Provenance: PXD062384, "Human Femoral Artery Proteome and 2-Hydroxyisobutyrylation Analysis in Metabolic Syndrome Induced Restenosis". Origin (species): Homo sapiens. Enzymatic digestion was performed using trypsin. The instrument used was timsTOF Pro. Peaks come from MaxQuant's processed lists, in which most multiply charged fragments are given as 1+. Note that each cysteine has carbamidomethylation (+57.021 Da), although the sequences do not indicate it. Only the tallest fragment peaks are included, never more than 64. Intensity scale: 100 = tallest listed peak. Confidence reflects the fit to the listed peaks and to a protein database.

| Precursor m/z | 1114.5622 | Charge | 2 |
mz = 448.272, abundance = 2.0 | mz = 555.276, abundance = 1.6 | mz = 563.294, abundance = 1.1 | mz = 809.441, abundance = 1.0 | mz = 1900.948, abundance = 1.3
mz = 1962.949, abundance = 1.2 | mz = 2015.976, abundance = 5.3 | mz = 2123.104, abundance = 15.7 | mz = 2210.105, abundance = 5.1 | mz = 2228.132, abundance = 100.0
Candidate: unassigned
Neutral mass: 2227.110 Da